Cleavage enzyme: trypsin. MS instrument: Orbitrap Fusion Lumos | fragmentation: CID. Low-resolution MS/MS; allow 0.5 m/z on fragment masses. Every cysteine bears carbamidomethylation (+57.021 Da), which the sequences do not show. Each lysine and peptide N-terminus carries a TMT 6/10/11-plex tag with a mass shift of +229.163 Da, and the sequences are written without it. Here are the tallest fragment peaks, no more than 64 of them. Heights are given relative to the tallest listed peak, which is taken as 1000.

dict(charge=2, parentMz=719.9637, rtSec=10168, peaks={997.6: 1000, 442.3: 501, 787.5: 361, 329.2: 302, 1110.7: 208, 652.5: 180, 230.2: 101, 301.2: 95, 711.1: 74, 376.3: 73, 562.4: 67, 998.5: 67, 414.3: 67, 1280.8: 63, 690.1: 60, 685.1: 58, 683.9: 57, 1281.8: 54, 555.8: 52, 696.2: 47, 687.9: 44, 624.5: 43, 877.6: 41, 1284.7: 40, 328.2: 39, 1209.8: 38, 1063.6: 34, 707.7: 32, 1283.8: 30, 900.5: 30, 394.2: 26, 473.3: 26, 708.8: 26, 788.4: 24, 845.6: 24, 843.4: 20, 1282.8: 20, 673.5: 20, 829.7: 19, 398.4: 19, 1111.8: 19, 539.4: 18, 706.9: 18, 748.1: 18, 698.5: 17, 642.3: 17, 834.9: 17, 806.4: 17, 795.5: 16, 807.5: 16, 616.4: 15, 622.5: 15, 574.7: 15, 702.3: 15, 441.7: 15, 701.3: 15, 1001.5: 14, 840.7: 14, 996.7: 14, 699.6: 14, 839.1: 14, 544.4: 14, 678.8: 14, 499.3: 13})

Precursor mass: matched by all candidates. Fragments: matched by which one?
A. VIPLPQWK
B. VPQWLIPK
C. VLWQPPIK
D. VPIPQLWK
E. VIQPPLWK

Candidate A, VIPLPQWK. In terms of matched b and y ions, the counts are 16 for A, 7 for B, 9 for C, 9 for D and 10 for E.

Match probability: 0.99
Peak annotations:
a1 301.2
b1 329.2
y1 376.3
y4^2+ 394.2
a2 414.3
b2 442.3
y7^2+ 555.8
y2 562.4
a4 624.5
b4 652.5
precursor-H2O^2+ 711.1
y4 787.5
y4 13C 788.4
b6 877.6
y5 900.5
y6 997.6
y6 13C 998.5
b7 1063.6
y7 1110.7
y7 13C 1111.8